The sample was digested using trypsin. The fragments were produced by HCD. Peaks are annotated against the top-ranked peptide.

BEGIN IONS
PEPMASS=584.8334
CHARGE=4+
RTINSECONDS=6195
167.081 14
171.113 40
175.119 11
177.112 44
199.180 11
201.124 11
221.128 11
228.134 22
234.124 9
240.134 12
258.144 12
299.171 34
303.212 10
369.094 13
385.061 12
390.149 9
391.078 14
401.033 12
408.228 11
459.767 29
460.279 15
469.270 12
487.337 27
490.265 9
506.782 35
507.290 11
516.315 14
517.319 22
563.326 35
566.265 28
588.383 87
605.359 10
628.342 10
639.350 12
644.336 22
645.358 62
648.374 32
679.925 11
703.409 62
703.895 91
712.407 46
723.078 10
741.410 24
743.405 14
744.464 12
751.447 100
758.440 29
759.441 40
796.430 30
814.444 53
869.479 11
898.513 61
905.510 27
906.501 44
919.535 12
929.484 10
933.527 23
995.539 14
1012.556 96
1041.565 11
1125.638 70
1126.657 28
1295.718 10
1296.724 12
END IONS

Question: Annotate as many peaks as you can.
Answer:
303.212 → y2 +RK
487.337 → y4 +AL
588.383 → y5 +T
751.447 → y6 +Y
898.513 → y7 +F
1012.556 → y8 +N
506.782 → y8(2+)
1125.638 → y9 +I
563.326 → y9(2+)
648.374 → y11(2+) +GI
712.407 → y12(2+) +Q
869.479 → y15(2+) +NTV
933.527 → y16(2+) +K
171.113 → b2 +GL
258.144 → b3 +S
814.444 → b8
1041.565 → b10 +VQ
995.539 → y8-NH3
703.409 → y12-H2O(2+)
703.895 → y12-NH3(2+)
240.134 → b3-H2O
796.430 → b8-H2O
201.124 → int(LS)
228.134 → int(VQ)
299.171 → int(QGI)

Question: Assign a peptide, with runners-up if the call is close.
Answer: GLSVNKNTVQGIINFYTALRK - 99%

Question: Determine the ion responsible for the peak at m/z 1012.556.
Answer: The m/z 1012.556 peak is y8, meaning the last 8 residues (NFYTALRK), charge 1+.

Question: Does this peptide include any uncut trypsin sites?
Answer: The sequence shows 2: after K6 and R20.